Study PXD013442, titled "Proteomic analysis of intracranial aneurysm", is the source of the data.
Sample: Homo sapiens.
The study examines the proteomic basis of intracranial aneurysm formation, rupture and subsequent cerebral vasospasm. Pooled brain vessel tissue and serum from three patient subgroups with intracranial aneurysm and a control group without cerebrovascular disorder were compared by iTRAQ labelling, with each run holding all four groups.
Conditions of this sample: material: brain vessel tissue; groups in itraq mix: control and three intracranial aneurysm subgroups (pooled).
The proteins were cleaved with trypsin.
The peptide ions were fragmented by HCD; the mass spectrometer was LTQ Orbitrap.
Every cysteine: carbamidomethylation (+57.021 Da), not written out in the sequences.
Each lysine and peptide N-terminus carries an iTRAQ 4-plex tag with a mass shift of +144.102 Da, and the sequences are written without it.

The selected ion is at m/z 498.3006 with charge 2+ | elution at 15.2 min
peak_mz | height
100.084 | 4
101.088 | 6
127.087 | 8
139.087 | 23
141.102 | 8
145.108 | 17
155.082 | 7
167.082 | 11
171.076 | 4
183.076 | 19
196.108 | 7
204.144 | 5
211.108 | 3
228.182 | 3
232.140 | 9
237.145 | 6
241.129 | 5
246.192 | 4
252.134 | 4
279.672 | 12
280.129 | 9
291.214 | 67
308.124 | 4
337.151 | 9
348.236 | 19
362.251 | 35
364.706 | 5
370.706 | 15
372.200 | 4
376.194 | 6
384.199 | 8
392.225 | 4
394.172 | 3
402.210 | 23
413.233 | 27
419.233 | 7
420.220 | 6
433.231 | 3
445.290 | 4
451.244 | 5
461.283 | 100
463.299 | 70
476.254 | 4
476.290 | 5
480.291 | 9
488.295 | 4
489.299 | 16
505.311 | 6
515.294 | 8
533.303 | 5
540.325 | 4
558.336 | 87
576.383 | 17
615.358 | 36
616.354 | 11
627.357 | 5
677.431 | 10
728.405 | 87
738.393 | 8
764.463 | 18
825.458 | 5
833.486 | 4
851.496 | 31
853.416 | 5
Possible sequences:
1) SSTITAK 99%
Modifications: only the fixed ones; Molecular formula: C37[13C]6H78N10[15N]2O14; Share of listed intensity explained: 32%; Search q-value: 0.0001; Organism: Homo sapiens; Measured neutral mass: 994.587 Da; Order not fixed by the main ion series: none
Peak labels: cleaved tag (145.11), a1 (204.14), b1 (232.14), y1 (291.21), y2 (362.25), a3 (392.23), b3-H2O (402.21), b3 (420.22), y3-H2O (445.29), y3 (463.30), p-H2O 2+ (489.30), a4 (505.31), b4-H2O (515.29), b4 (533.30), y4 (576.38), y5 (677.43), y6 (764.46)